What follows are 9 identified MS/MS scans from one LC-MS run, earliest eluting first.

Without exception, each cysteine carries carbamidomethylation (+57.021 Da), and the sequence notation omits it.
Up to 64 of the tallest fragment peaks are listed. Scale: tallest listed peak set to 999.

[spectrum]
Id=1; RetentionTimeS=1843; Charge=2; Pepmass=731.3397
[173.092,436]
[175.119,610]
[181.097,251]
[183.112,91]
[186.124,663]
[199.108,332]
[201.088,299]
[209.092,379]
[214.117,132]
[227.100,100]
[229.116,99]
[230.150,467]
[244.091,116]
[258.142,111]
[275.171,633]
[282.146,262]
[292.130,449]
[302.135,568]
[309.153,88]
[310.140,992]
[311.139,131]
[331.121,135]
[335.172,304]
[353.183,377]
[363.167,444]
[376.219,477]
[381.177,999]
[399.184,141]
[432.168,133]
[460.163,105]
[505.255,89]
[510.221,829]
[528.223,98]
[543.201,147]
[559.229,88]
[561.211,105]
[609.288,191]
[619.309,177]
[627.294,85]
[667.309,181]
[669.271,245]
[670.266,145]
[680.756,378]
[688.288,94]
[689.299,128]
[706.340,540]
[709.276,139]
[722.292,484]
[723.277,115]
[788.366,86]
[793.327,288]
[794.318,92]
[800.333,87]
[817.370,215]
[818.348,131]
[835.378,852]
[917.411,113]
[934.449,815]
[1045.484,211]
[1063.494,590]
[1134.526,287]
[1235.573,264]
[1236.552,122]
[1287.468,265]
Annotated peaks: 275.17 [y2 +KQ]; 376.22 [y3 +T]; 505.26 [y4 +E]; 619.31 [y5 +N]; 706.34 [y6 +S]; 835.38 [y7 +E]; 934.45 [y8 +V]; 1063.49 [y9 +E]; 1134.53 [y10 +A]; 1235.57 [y11 +T]; 227.10 [b2 +EP]; 399.18 [b4 +TA]; 528.22 [b5 +E]; 627.29 [b6 +V]; 258.14 [y2-17]; 689.30 [y6-17]; 817.37 [y7-18]; 818.35 [y7-17]; 917.41 [y8-17]; 1045.48 [y9-18]; 209.09 [b2-18]; 310.14 [b3-18]; 381.18 [b4-18]; 510.22 [b5-18]; 609.29 [b6-18]; 199.11 [a2]; 173.09 [TA internal]; 201.09 [AE internal]; 229.12 [EV internal]; 230.15 [TK internal]; 244.09 [NE internal]; 302.14 [TAE internal]
Assignment: EPTAEVESNETKQ
Certainty: 0.99
Close rivals: none in contention
Mods: none | Mass error: +1.2 ppm | Protein match: Heat shock protein hsp20.1 (Hsp20.1, Q5R1P6) | Position in protein: 166-178 | Order not shown by the fragments: E1-P2, K12-Q13

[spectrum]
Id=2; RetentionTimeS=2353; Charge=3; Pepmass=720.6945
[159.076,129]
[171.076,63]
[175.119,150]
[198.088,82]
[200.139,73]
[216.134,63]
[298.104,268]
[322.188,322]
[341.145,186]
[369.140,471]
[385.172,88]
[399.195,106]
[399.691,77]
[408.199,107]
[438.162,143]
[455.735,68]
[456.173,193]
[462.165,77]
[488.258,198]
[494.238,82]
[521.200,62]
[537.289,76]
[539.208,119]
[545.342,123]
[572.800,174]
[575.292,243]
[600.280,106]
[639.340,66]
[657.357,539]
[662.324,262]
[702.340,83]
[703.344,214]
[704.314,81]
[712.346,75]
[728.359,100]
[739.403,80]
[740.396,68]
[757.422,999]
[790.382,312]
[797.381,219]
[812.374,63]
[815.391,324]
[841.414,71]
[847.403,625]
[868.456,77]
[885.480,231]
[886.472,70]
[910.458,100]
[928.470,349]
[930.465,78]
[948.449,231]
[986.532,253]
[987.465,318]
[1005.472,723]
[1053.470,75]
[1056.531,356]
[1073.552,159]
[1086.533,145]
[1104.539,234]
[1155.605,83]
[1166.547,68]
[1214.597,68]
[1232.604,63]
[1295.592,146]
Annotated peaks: 175.12 [y1 +R]; 488.26 [y4 +GQQ]; 575.29 [y5 +S]; 662.32 [y6 +S]; 790.38 [y8 +AG]; 847.40 [y9 +G]; 948.45 [y10 +T]; 1005.47 [y11 +G]; 1104.54 [y12 +V]; 1232.60 [y13 +Q]; 216.13 [b2 +KS]; 728.36 [b7]; 815.39 [b8 +S]; 408.20 [b8^2]; 928.47 [b9 +I]; 1056.53 [b10 +Q]; 1155.61 [b11 +V]; 987.47 [y11-18]; 494.24 [y11-18^2]; 1086.53 [y12-18]; 1214.60 [y13-18]; 797.38 [b8-18]; 399.20 [b8-18^2]; 910.46 [b9-18]; 455.74 [b9-18^2]; 159.08 [GT internal]; 385.17 [PTAD internal]
Assignment: KSPTADQSIQVGTGAGSSGQQR
Certainty: 0.99
Close rivals: none in contention
Mods: none | Mass error: +2.3 ppm | Order not shown by the fragments: K1-S2, P3-Q7, A15-G16, G19-Q21

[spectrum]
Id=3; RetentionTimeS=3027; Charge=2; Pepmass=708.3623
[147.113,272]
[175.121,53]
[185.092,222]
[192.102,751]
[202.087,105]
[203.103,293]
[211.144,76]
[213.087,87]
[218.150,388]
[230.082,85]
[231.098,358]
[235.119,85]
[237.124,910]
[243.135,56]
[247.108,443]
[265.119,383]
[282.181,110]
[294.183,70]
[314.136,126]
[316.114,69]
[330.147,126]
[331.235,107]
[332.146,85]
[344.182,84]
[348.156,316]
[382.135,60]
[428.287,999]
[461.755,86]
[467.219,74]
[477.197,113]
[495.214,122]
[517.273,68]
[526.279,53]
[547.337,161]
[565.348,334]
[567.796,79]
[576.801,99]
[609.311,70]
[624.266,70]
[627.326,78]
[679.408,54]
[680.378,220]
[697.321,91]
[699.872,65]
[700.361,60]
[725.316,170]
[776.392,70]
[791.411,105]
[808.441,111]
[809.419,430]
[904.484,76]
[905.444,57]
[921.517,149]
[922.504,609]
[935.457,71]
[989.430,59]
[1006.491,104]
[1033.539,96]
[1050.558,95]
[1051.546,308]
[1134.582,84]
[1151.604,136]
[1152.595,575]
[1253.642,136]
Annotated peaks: 147.11 [y1 +K]; 218.15 [y2 +A]; 331.24 [y3 +L]; 428.29 [y4 +P]; 565.35 [y5 +H]; 921.52 [y8 +LEN]; 1050.56 [y9 +E]; 1151.60 [y10 +T]; 265.12 [b2 +YT]; 495.21 [b4 +TE]; 791.41 [y7-17]; 904.48 [y8-17]; 1033.54 [y9-17]; 517.27 [y9-17^2]; 1134.58 [y10-17]; 567.80 [y10-17^2]; 247.11 [b2-18]; 348.16 [b3-18]; 477.20 [b4-18]; 237.12 [a2]; 185.09 [TT-18 internal]; 203.10 [TT internal]; 211.14 [PL internal]; 213.09 [TE-18 internal]; 231.10 [TE internal]; 235.12 [HP internal]; 243.14 [EL internal]; 282.18 [PLA internal]; 314.14 [TTE-18 internal]; 332.15 [TTE internal]; 344.18 [TEL internal]
Assignment: YTTELENHPLAK
Certainty: 0.99
Close rivals: none in contention
Mods: none | Mass error: +0.6 ppm | Order not shown by the fragments: Y1-T2, L5-N7

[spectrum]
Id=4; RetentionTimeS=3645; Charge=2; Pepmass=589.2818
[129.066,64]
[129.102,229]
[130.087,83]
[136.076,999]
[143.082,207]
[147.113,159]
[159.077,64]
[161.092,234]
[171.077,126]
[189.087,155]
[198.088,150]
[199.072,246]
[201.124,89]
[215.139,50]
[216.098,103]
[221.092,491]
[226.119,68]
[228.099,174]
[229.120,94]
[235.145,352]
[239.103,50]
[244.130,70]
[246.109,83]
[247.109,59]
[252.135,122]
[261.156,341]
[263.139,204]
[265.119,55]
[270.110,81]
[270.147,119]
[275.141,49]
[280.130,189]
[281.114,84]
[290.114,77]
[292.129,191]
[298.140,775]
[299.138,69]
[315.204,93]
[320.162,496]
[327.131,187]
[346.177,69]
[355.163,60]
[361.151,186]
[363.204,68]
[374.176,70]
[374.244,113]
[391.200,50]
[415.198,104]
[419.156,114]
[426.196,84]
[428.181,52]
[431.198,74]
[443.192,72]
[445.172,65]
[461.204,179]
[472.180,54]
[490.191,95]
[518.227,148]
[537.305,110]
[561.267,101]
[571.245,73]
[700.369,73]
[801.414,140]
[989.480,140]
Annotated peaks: 147.11 [y1 +K]; 261.16 [y2 +N]; 374.24 [y3 +L]; 537.31 [y4 +Y]; 700.37 [y5 +Y]; 801.41 [y6 +T]; 989.48 [y8 +GM]; 189.09 [b2 +ST]; 246.11 [b3 +G]; 129.10 [y1-18]; 130.09 [y1-17]; 244.13 [y2-17]; 171.08 [b2-18]; 228.10 [b3-18]; 161.09 [a2]; 391.20 [YLN internal]; 428.18 [TYY internal]; 136.08 [immonium Y]
Assignment: STGMTYYLNK
Certainty: 0.99
Close rivals: none in contention
Mods: none | Mass error: +0.5 ppm | Protein match: Peptidyl-prolyl cis-trans isomerase (692898, Q2F5X0) | Position in protein: 20-29 | Order not shown by the fragments: S1-T2

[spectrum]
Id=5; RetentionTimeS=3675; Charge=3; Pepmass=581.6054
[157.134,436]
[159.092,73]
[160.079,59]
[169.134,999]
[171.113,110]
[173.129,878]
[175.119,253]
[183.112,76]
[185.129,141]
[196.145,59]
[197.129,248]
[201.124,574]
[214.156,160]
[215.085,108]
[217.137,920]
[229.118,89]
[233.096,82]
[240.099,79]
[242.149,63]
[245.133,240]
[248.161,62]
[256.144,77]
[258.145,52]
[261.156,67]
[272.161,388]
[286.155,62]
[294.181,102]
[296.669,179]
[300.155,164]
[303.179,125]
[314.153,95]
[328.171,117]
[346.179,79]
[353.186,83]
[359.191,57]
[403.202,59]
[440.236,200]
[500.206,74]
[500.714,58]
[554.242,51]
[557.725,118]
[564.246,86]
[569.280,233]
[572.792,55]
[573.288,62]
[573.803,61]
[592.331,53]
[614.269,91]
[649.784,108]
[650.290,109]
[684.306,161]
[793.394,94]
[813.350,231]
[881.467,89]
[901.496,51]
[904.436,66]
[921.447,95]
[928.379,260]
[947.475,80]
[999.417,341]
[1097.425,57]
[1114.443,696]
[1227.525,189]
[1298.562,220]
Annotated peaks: 175.12 [y1 +R]; 303.18 [y2 +Q]; 440.24 [y3 +H]; 569.28 [y4 +E]; 684.31 [y5 +D]; 813.35 [y6 +E]; 928.38 [y7 +D]; 999.42 [y8 +A]; 500.21 [y8^2]; 1114.44 [y9 +D]; 557.73 [y9^2]; 1227.53 [y10 +I]; 614.27 [y10^2]; 1298.56 [y11 +A]; 649.78 [y11^2]; 245.13 [b2 +IM]; 346.18 [b3 +T]; 286.16 [y2-17]; 1097.43 [y9-17]; 328.17 [b3-18]; 217.14 [a2]; 157.13 [AI-28 internal]; 171.11 [VA internal]; 173.13 [TV-28 internal]; 183.11 [TV-18 internal]; 185.13 [AI internal]; 201.12 [TV internal]; 215.09 [MT-18 internal]; 229.12 [ID internal]; 233.10 [MT internal]; 272.16 [TVA internal]; 300.16 [AID internal]; 403.20 [MTVA internal]; 650.29 [y11^2 isotope]
Assignment: IMTVAIDADEDEHQR
Certainty: 0.99
Close rivals: none in contention
Mods: none | Mass error: +0.1 ppm | Protein match: Protein disulfide-isomerase (PDI, Q9GPH2) | Position in protein: 284-298 | Order not shown by the fragments: I1-M2

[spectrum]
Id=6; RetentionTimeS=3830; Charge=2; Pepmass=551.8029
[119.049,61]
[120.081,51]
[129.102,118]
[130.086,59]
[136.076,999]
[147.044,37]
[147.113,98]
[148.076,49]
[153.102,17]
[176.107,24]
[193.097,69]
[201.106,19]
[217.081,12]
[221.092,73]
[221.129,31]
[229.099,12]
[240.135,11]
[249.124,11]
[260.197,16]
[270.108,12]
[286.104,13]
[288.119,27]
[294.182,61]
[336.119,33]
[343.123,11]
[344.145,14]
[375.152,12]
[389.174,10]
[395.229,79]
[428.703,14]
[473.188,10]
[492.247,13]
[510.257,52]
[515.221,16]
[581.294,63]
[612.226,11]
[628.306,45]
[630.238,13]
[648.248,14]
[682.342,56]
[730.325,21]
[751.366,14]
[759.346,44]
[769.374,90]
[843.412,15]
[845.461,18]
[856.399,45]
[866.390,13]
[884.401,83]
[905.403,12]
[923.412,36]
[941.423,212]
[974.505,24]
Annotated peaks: 147.11 [y1 +K]; 260.20 [y2 +L]; 845.46 [y7]; 974.51 [y8 +E]; 730.33 [b6]; 843.41 [b7 +L]; 129.10 [y1-18]; 130.09 [y1-17]; 240.14 [b2-18]
Assignment: KEEIDDLLK
Certainty: 0.90
Close rivals: none in contention
Mods: none | Mass error: -0.5 ppm | Order not shown by the fragments: E3-D6

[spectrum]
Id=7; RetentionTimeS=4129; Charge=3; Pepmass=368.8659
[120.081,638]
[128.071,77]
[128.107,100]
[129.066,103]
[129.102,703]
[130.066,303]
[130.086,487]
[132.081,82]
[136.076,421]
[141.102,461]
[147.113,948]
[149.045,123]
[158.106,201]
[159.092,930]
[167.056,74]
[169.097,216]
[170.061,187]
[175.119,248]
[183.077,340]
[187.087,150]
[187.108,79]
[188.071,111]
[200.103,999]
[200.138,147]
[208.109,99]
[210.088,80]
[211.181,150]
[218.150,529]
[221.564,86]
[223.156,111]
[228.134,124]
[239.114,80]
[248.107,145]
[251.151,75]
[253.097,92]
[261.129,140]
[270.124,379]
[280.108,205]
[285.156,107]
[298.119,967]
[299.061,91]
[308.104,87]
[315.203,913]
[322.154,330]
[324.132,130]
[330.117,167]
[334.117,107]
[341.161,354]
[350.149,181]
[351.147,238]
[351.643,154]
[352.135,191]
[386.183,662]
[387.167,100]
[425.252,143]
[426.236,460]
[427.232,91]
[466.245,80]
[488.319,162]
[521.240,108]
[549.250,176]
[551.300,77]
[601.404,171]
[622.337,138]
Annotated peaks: 147.11 [y1 +K]; 218.15 [y2 +A]; 315.20 [y3 +P]; 158.11 [y3^2]; 200.10 [b2 +AQ]; 386.18 [b3 +W]; 549.25 [b4 +Y]; 129.10 [y1-18]; 130.09 [y1-17]; 200.14 [y2-18]; 425.25 [y4-18]; 426.24 [y4-17]; 183.08 [b2-17]; 141.10 [PA-28 internal]; 169.10 [PA internal]; 322.15 [WY-28 internal]; 350.15 [WY internal]; 136.08 [immonium Y]; 159.09 [immonium W]
Assignment: AQWYLQPAK
Certainty: 0.99
Close rivals: none in contention
Mods: none | Mass error: -0.5 ppm | Order not shown by the fragments: A1-Q2, L5-Q6

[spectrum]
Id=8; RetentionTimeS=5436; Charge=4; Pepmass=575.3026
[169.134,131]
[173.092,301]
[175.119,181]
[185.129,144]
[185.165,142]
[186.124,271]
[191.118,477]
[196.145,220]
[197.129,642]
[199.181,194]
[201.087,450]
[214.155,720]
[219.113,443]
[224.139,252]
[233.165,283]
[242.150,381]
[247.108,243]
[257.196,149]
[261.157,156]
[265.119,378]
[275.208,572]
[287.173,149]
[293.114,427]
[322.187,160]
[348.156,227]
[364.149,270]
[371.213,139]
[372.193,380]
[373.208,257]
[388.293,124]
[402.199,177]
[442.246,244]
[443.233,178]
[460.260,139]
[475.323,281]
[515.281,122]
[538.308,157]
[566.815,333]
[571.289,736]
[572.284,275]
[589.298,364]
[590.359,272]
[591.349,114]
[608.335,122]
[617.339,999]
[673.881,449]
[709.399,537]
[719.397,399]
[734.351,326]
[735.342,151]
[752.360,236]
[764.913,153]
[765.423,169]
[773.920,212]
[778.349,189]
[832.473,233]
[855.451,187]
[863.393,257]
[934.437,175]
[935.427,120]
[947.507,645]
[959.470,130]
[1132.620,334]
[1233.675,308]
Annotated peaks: 275.21 [y2 +KK]; 388.29 [y3 +I]; 475.32 [y4 +S]; 590.36 [y5 +D]; 719.40 [y6 +E]; 832.47 [y7 +I]; 947.51 [y8 +D]; 538.31 [y9^2 +K]; 1132.62 [y10 +G]; 566.82 [y10^2]; 1233.68 [y11 +T]; 617.34 [y11^2]; 673.88 [y12^2 +L]; 709.40 [y13^2 +A]; 773.92 [y14^2 +E]; 855.45 [y15^2 +Y]; 242.15 [b2 +QI]; 460.26 [b4 +FA]; 589.30 [b5 +E]; 752.36 [b6 +Y]; 257.20 [y2-18]; 608.34 [y11-18^2]; 764.91 [y14-18^2]; 224.14 [b2-18]; 371.21 [b3-18]; 372.19 [b3-17]; 442.25 [b4-18]; 443.23 [b4-17]; 571.29 [b5-18]; 734.35 [b6-18]; 735.34 [b6-17]; 863.39 [b7-18]; 934.44 [b8-18]; 935.43 [b8-17]; 214.16 [a2]; 173.09 [AE-28 internal]; 185.13 [AL internal]; 186.12 [GK internal]; 191.12 [FA-28 internal]; 201.09 [AE internal]; 219.11 [FA internal]; 265.12 [EY-28 internal]; 287.17 [TGK internal]; 293.11 [EY internal]; 348.16 [FAE internal]; 364.15 [AEY internal]; 402.20 [TGKD internal]
Assignment: QIFAEYEALTGKDIEDSIKK
Certainty: 0.99
Close rivals: none in contention
Mods: none | Mass error: +1.0 ppm | Order not shown by the fragments: Q1-I2, F3-A4

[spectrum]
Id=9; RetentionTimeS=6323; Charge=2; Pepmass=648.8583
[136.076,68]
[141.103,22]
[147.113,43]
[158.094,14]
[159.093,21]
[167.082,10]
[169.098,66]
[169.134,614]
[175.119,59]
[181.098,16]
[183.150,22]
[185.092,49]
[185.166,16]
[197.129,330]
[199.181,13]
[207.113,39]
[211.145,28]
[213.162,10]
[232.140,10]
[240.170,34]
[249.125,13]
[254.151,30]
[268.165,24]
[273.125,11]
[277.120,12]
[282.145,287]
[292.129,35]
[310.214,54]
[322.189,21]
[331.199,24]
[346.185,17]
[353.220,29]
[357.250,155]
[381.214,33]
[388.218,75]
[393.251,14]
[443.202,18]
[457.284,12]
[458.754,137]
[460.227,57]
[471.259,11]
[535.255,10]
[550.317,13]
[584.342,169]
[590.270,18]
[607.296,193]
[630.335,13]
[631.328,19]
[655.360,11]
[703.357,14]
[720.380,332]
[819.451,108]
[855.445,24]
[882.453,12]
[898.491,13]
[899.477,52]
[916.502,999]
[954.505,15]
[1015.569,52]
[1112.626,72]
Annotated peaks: 175.12 [y1 +R]; 232.14 [y2 +G]; 346.19 [y3 +N]; 460.23 [y4 +N]; 607.30 [y5 +F]; 720.38 [y6 +I]; 819.45 [y7 +V]; 916.50 [y8 +P]; 458.75 [y8^2]; 1015.57 [y9 +V]; 1112.63 [y10 +P]; 185.09 [b2 +(+42.01)-AA]; 282.15 [b3 +P]; 381.21 [b4 +V]; 158.09 [y1-17]; 443.20 [y4-17]; 590.27 [y5-17]; 703.36 [y6-17]; 899.48 [y8-17]; 167.08 [b2-18]; 254.15 [a3]; 353.22 [a4]; 141.10 [AP-28 internal]; 169.10 [AP internal]; 169.13 [PV-28 internal]; 185.17 [VI-28 internal]; 197.13 [PV internal]; 213.16 [VI internal]; 268.17 [APV internal]; 310.21 [PVI internal]; 393.25 [PVPV internal]; 457.28 [PVIF internal]
Assignment: (+42.01)-AAPVPVIFNNGR
Certainty: 0.99
Close rivals: none in contention
Mods: acetylation on the N-terminus | Mass error: +2.6 ppm | Order not shown by the fragments: A1-A2

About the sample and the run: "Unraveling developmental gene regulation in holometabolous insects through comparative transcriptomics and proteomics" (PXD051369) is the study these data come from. Sample from Bombyx mori. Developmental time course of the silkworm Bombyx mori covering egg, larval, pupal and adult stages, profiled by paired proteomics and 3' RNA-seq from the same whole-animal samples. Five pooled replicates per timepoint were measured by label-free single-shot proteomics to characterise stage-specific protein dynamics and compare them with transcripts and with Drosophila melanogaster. Conditions of this sample: material: whole animal; time: egg, freshly laid (white); stage: egg. Digest: trypsin. Instrument and fragmentation method: Orbitrap Exploris 480, HCD.